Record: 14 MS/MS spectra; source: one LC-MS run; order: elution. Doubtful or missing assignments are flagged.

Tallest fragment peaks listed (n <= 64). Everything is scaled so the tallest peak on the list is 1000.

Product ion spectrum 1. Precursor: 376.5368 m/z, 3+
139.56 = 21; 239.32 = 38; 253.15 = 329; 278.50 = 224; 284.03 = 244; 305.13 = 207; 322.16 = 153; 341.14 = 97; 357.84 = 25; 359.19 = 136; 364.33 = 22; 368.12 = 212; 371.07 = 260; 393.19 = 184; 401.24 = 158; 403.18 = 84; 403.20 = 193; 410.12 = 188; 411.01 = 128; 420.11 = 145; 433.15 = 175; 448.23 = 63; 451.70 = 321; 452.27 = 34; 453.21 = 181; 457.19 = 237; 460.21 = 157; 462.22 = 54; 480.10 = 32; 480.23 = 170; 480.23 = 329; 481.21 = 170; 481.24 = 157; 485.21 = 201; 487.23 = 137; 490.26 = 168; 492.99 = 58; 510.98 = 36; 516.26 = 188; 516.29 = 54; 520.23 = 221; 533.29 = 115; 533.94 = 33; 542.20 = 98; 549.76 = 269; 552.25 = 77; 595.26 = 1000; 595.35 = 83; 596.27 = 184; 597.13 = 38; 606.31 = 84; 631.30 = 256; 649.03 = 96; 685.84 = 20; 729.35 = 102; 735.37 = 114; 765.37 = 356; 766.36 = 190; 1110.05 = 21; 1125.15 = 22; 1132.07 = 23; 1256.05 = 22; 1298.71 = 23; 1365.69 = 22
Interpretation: KPHGIDSAFR (confidence 0.99)
Monoisotopic mass: 1126.5883 Da
Intensity explained: 44%
Cleavages seen: 7 of 9
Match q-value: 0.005
Peak labels: y2 (322.16), y3 (393.19), y4 (480.23), y5 (595.26), y7 (765.37), y8 2+ (451.70), b4 (420.11), b5 (533.29), b7 (735.37), b7 2+ (368.12), y2-NH3 (305.13), y4-H2O (462.22), b4-NH3 (403.20), b5-NH3 (516.26), b6-NH3 (631.30), b7-H2O 2+ (359.19), y7 M+1 (766.36)

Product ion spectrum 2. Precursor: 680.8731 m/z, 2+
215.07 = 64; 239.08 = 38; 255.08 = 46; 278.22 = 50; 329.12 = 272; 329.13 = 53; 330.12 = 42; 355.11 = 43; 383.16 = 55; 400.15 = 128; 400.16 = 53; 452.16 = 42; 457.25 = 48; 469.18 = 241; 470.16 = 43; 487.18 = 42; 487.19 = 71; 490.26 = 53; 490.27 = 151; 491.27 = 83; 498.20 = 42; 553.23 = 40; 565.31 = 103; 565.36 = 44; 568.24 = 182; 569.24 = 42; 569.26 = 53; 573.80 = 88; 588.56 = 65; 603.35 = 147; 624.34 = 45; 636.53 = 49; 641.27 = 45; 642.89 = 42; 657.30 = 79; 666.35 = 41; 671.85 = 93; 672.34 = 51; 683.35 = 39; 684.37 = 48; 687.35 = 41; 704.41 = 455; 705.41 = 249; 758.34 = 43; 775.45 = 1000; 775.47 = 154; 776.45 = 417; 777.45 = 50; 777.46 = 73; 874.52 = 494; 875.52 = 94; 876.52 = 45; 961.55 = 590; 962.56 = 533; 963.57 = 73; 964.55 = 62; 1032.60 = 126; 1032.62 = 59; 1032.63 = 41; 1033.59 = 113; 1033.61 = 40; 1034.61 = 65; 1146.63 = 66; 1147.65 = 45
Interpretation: DVNASVATIK[GG]TK (confidence 0.90); or DVNASVATIKTK[GG] (confidence 0.05)
These differ only in where the modification sits.
Monoisotopic mass: 1359.7358 Da
Intensity explained: 61%
Cleavages seen: 8 of 11
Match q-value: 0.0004
Peak labels for the leading candidate: y3 (490.27), y4 (603.35), y5 (704.41), y6 (775.45), y7 (874.52), y8 (961.55), y9 (1032.60), y10 (1146.63), y10 2+ (573.80), b2 (215.07), b3 (329.12), b4 (400.15), b5 (487.19), b7 (657.30), b8 (758.34), y5-NH3 (687.35), b4-NH3 (383.16), b5-H2O (469.18), b6-H2O (568.24), prec-H2O 2+ (671.85), y5 M+1 (705.41), y7 M+1 (875.52), y10 M+1 (1147.65)

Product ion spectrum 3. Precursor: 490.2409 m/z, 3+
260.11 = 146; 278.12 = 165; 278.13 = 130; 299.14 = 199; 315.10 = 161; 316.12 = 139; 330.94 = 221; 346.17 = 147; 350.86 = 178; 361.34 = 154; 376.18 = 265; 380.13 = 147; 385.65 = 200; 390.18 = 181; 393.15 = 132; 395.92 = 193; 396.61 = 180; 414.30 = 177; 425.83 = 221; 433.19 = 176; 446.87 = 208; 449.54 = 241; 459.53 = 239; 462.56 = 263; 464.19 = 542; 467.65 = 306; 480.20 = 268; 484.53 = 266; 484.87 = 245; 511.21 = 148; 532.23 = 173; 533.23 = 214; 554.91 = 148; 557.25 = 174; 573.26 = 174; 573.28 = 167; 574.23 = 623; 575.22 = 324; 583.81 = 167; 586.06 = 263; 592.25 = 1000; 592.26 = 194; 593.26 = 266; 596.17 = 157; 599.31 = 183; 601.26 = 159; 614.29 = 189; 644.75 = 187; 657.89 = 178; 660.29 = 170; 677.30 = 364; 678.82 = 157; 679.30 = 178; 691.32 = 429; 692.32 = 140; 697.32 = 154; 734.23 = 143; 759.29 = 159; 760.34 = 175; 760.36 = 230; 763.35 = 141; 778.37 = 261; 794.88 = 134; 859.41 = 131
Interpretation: K[GG]FTDATVQADMK (confidence 0.99)
Monoisotopic mass: 1467.7028 Da
Intensity explained: 35%
Cleavages seen: 7 of 11
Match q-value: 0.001
Peak labels: y2 (278.12), y3 (393.15), y4 (464.19), y5 (592.25), y6 (691.32), y6 2+ (346.17), y7 2+ (396.61), b2 (390.18), b5 (677.30), b6 (778.37), y2-H2O (260.11), y3-NH3 (376.18), y5-H2O (574.23), b5-NH3 (660.29), b6-H2O (760.36), y6 M+1 (692.32)

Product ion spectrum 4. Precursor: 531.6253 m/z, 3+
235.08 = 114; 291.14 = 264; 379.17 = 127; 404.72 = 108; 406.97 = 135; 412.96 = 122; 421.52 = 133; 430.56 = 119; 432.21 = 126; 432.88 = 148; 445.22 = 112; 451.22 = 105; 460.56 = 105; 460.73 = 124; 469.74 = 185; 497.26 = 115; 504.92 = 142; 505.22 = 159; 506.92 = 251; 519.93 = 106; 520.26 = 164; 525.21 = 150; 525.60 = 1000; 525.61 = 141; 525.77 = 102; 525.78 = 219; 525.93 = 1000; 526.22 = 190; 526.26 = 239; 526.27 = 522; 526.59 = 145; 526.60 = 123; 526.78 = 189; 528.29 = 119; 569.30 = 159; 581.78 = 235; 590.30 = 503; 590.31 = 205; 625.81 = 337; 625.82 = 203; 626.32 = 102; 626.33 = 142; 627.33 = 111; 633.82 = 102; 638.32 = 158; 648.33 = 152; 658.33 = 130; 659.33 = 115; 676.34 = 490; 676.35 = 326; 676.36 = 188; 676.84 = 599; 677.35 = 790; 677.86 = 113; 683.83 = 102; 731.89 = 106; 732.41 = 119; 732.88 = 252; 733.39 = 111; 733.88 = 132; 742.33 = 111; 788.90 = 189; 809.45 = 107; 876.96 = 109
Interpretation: QLTAELEK[GG]KFSGK (confidence 0.70); or QLTAELEKK[GG]FSGK (confidence 0.30)
These differ only in where the modification sits.
Peak labels for the leading candidate: y3 (291.14), y6 2+ (404.72), y9 2+ (590.30), y10 2+ (625.81), y11 2+ (676.84), y12 2+ (732.88)

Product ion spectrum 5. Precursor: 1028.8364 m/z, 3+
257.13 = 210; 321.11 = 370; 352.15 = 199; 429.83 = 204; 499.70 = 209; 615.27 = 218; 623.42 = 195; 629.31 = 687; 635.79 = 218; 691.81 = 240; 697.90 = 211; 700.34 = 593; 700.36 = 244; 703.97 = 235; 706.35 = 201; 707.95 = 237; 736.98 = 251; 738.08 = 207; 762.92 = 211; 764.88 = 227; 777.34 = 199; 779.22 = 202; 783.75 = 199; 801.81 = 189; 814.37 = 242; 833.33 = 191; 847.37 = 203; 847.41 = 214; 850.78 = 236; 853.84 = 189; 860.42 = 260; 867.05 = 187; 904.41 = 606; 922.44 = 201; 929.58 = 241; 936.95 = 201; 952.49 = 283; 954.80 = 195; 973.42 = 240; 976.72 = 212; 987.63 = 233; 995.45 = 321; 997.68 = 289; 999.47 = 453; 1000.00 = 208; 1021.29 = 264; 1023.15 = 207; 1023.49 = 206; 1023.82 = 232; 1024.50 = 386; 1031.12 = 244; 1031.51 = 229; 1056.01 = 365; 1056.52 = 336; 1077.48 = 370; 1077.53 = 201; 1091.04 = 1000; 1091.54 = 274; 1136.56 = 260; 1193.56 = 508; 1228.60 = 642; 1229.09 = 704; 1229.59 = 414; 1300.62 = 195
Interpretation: NK[GG]DGGAGVAGVVDQPLTSSELAGM[Oxidation]APEQQK (confidence 0.90)
Monoisotopic mass: 3083.4830 Da
Intensity explained: 33%
Cleavages seen: 9 of 29
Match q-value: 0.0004
Peak labels: y5 (629.31), y6 (700.34), y7 (847.41), y8 (904.41), y18 2+ (973.42), y22 2+ (1136.56), b14 2+ (691.81), b20 2+ (999.47), b21 2+ (1056.01), b22 2+ (1091.04), b24 2+ (1193.56), b25 2+ (1229.09), y2-H2O (257.13)

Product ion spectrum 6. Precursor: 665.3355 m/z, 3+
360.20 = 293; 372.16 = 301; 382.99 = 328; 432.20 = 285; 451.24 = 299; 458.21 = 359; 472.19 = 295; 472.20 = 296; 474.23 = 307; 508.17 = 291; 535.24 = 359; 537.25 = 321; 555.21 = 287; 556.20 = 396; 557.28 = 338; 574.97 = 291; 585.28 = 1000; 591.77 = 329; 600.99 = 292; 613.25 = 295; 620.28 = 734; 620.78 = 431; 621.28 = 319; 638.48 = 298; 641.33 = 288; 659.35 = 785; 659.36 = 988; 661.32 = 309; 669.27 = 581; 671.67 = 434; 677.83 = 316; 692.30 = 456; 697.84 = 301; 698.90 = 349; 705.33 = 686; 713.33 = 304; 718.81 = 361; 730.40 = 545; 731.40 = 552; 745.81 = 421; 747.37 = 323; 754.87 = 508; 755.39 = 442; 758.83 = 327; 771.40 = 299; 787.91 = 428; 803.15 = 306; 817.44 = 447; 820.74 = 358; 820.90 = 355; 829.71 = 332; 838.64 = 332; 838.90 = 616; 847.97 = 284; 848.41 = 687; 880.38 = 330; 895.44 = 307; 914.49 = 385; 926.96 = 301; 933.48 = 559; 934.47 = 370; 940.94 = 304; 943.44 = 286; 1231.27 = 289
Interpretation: LGEWVGLGSYDSAGNVK[GG]K (confidence 0.90); or LGEWVGLGSYDSAGNVKK[GG] (confidence 0.05)
These differ only in where the modification sits.
Monoisotopic mass: 1992.9905 Da
Intensity explained: 27%
Cleavages seen: 9 of 17
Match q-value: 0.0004
Peak labels for the leading candidate: y5 (659.36), y6 (730.40), y7 (817.44), y10 2+ (591.77), y11 2+ (620.28), y13 2+ (705.33), y14 2+ (754.87), y15 2+ (848.41), y17 2+ (940.94), b5 (585.28), b7 (755.39), y5-H2O (641.33)

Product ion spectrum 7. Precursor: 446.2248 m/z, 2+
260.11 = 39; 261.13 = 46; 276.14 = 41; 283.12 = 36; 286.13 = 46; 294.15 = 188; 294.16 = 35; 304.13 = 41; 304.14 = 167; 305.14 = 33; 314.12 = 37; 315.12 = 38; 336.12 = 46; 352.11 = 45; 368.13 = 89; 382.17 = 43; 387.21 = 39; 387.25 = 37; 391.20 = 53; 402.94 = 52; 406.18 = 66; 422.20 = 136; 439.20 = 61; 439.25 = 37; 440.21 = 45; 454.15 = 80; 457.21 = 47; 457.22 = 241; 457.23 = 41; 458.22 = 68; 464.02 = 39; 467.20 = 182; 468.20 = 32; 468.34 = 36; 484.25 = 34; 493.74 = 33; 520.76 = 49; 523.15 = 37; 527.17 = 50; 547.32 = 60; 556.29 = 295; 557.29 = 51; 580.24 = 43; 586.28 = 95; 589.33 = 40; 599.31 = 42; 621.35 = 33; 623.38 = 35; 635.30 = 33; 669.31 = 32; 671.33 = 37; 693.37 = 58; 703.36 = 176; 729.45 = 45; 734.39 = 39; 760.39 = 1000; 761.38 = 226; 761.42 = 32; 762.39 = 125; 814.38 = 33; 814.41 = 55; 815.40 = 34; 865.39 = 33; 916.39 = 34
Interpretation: MGFVYFK (confidence 0.99)
Monoisotopic mass: 890.4360 Da
Intensity explained: 46%
Cleavages seen: 5 of 6
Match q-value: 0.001
Peak labels: y2 (294.15), y3 (457.22), y4 (556.29), y5 (703.36), y6 (760.39), b3 (336.12), y2-H2O (276.14), y3-H2O (439.20), b5-H2O (580.24), y4 M+1 (557.29), y6 M+1 (761.38)

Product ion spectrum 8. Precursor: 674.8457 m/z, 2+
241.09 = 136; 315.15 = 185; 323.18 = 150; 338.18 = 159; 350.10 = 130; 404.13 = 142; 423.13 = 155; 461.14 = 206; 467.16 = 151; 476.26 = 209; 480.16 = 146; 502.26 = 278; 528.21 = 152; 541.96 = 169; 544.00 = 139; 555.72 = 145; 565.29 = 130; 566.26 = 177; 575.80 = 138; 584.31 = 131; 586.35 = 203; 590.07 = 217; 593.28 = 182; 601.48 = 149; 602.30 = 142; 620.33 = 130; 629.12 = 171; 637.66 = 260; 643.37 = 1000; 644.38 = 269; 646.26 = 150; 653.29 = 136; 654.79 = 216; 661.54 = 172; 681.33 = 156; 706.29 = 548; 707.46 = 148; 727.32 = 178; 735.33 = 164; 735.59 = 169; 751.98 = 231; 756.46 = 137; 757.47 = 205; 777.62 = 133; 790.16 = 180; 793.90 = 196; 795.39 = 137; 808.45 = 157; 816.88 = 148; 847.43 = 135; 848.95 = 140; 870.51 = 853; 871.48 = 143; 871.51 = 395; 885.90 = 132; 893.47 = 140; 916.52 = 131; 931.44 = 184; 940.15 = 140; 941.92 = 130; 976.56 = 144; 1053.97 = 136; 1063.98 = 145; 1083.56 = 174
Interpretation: DSFENLGAQLVR (confidence 0.90)
Monoisotopic mass: 1347.6783 Da
Intensity explained: 30%
Cleavages seen: 5 of 11
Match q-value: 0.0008
Peak labels: y5 (586.35), y6 (643.37), y7 (756.46), y8 (870.51), b3 (350.10), b5 (593.28), b6 (706.29), b4-H2O (461.14), y6 M+1 (644.38), b6 M+1 (707.46), y8 M+1 (871.48)

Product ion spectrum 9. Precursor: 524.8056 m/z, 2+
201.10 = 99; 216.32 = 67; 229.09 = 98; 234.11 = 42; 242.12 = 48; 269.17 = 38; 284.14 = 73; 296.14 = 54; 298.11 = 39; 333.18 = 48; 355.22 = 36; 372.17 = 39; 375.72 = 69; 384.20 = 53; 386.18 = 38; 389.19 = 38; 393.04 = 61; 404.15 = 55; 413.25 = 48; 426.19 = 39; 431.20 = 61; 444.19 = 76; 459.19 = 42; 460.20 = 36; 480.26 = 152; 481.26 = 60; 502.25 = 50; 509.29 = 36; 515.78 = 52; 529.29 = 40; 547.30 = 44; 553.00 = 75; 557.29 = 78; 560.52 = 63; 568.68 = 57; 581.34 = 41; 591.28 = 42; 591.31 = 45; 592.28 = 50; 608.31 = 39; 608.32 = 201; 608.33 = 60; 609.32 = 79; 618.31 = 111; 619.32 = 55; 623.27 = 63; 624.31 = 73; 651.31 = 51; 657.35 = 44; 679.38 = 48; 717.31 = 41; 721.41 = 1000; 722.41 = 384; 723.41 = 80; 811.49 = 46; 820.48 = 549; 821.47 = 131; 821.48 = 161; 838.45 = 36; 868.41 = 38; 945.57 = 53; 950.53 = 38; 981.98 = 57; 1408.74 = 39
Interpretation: DLVLQFSVK (confidence 0.98)
Monoisotopic mass: 1047.5964 Da
Intensity explained: 51%
Cleavages seen: 5 of 8
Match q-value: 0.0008
Peak labels: y3 (333.18), y4 (480.26), y5 (608.32), y6 (721.41), y7 (820.48), b2 (229.09), y5-NH3 (591.31), a2 (201.10), a4 (413.25), prec-H2O 2+ (515.78), y4 M+1 (481.26), y6 M+1 (722.41), y7 M+1 (821.47)

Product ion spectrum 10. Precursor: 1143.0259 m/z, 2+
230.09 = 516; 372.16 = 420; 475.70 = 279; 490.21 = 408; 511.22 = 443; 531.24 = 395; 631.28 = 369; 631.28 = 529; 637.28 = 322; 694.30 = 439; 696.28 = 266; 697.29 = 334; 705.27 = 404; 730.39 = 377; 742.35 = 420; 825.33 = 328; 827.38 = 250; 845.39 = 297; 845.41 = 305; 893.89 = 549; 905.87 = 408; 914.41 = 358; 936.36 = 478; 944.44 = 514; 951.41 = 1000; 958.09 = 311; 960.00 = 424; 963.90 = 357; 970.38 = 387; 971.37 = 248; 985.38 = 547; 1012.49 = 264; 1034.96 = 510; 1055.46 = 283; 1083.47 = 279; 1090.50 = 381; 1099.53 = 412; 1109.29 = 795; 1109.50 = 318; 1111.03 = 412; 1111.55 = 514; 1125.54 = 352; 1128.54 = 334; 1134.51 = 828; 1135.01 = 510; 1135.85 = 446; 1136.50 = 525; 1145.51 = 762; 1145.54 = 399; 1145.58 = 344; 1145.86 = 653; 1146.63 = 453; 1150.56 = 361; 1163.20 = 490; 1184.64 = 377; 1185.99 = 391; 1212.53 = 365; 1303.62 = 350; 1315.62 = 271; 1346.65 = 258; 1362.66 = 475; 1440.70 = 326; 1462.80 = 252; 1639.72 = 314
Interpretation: GTNVSATVDGQLSMVMGEDM[Oxidation]VK (confidence 0.90)
Monoisotopic mass: 2284.0385 Da
Intensity explained: 14%
Cleavages seen: 8 of 21
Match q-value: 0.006
Peak labels: y5 (637.28), y6 (694.30), y7 (825.33), y9 (1055.46), y13 (1440.70), b4 (372.16), b7 (631.28), b8 (730.39), b9 (845.41), b9-H2O (827.38), b11-H2O (1012.49)

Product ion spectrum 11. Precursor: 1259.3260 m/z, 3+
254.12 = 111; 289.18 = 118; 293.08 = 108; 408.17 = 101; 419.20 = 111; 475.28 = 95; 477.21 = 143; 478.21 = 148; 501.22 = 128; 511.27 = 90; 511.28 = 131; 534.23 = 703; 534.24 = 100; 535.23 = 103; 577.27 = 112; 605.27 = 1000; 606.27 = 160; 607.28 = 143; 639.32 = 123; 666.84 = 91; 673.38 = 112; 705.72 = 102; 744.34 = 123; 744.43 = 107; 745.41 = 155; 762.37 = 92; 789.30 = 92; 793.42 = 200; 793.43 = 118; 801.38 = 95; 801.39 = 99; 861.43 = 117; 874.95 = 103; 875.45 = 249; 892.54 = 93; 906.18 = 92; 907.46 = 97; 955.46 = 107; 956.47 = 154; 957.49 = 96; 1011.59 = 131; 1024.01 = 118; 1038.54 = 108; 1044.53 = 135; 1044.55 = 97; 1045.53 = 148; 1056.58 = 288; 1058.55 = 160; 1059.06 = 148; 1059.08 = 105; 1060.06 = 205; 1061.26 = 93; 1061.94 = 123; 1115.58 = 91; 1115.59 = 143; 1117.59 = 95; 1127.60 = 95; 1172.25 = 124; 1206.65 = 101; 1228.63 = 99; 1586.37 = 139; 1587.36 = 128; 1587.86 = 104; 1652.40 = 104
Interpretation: [Acetyl]-SYLAGAPVTAAASYPVVPGAAAYPVGASYPAVAQASVLR (confidence 0.90)
Monoisotopic mass: 3774.9621 Da
Intensity explained: 42%
Cleavages seen: 15 of 38
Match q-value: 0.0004
Peak labels: y6 (673.38), y7 (744.34), y10 (1011.59), y13 2+ (666.84), y16 2+ (793.42), y17 2+ (874.95), y22 2+ (1058.55), y25 2+ (1206.65), y33 2+ (1586.37), b2 (293.08), b4 (477.21), b5 (534.23), b6 (605.27), b8 (801.39), b11 (1044.53), b12 (1115.59), b10-H2O (955.46), a6 (577.27), b6 M+1 (606.27)

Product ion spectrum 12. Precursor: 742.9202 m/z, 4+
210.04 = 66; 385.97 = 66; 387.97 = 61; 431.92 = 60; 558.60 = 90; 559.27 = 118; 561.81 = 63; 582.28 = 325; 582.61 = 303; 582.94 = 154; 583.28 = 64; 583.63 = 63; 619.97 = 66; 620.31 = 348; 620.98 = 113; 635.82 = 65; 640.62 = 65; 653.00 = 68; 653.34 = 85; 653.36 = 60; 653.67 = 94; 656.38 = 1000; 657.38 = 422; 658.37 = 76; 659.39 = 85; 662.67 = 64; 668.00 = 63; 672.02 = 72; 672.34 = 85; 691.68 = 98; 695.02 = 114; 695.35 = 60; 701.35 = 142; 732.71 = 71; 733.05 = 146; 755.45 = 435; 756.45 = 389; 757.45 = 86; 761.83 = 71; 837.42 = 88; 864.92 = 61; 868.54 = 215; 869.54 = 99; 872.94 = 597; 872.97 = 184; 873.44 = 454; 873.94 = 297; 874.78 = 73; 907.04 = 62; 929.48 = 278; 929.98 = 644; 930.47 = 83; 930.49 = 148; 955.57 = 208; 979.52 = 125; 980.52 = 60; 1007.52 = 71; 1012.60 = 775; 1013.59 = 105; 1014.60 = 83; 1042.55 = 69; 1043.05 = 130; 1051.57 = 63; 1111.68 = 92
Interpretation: M[Oxidation]RVSEVFHARLSMLAIVGSIVPELLGK (confidence 0.60); or MRVSEVFHARLSM[Oxidation]LAIVGSIVPELLGK (confidence 0.30)
These differ only in where the modification sits.
Peak labels for the leading candidate: y5 (559.27), y6 (656.38), y7 (755.45), y8 (868.54), y9 (955.57), y10 (1012.60), y11 (1111.68), b14 3+ (558.60), b15 2+ (872.94), b15 3+ (582.28), b16 2+ (929.98), b16 3+ (620.31), b17 2+ (979.52), b17 3+ (653.34), b18 2+ (1007.52), b18 3+ or b11 2+ (672.34), b6-NH3 or b19 3+ (701.35), b14 2+ or a7 (837.42), y6 M+1 (657.38), y8 M+1 (869.54), y10 M+1 (1013.59)

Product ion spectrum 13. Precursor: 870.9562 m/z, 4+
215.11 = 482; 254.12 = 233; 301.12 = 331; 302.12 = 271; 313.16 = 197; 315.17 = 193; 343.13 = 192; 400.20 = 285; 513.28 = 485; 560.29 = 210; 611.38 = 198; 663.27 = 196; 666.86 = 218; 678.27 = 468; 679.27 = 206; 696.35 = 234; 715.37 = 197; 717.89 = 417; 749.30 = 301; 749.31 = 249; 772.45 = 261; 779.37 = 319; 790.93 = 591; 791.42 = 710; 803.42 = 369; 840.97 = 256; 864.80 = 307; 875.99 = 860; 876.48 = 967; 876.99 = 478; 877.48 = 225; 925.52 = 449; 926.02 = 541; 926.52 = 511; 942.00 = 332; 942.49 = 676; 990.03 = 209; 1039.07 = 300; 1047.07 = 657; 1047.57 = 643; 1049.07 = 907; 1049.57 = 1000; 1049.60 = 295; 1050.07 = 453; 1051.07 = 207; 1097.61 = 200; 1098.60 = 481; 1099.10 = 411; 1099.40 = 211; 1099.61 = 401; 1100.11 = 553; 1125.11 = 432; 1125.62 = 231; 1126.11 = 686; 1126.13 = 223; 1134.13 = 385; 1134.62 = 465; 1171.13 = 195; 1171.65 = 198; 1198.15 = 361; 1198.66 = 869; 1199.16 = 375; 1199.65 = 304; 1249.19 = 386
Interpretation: GAWYEAAQNAGIGVNEVAVFTAAYGVVEVARGLK (confidence 0.90)
Monoisotopic mass: 3479.7838 Da
Intensity explained: 20%
Cleavages seen: 11 of 33
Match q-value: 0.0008
Peak labels: y7 (772.45), y13 2+ (666.86), y17 2+ (876.48), y18 2+ (926.02), y19 2+ (990.03), y20 2+ (1047.07), y22 2+ (1125.11), b3 (315.17), b6 (678.27), b7 (749.30), b11 2+ (560.29), b19-H2O 2+ (942.00), b6 M+1 (679.27)

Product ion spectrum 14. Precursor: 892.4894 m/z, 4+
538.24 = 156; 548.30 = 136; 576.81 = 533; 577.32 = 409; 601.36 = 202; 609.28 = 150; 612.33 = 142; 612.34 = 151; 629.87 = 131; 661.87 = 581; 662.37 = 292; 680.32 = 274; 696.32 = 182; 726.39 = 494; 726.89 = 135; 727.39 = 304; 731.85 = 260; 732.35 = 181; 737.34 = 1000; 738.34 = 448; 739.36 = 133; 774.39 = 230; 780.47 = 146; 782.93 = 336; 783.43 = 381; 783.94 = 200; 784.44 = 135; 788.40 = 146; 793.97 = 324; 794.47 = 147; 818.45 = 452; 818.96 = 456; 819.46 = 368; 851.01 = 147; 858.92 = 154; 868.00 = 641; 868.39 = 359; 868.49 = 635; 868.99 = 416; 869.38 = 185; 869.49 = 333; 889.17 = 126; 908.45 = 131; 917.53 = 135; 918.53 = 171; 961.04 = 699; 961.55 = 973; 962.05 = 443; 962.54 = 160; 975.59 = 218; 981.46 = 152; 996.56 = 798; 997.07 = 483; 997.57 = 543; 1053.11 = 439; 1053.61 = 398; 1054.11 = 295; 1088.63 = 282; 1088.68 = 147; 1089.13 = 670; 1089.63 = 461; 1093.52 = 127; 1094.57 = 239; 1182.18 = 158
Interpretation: EKYPTVSTADLWALASVVAIEVAGGPVIPFRPGR (confidence 0.90)
Monoisotopic mass: 3565.9297 Da
Intensity explained: 23%
Cleavages seen: 5 of 33
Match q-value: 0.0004
Peak labels: y17 2+ (868.00), y19 2+ (961.55), y20 2+ (996.56), y21 2+ (1053.11), y22 2+ (1089.13), b12 2+ (696.32), b13 2+ (731.85), b5-H2O (601.36), y18 3+ or y12 2+ (612.33), y22 3+ or y14 2+ (726.39)

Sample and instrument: Taxon: Euglena gracilis. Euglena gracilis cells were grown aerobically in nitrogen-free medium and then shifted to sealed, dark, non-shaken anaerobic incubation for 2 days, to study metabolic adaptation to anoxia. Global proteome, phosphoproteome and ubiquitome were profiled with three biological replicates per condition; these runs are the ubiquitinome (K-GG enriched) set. Guanidine lysis, reduction/alkylation, methanol/chloroform precipitation, Trypsin/Lys-C digestion; K-epsilon-GG peptide immunoaffinity enrichment; nanoElute 2 LC with timsTOF HT, 60 min DDA, FragPipe search. Sample conditions: strain: NIES-48; material: cells; treatment: aerobic; medium: nitrogen-free modified Cramer-Myers medium pH 3.5; extract: K-epsilon-GG ubiquitin remnant peptide enrichment; method: timsTOF HT, 60 min gradient, DDA. The proteins had been digested by trypsin. The fragment scans are low resolution (about ±0.5 m/z).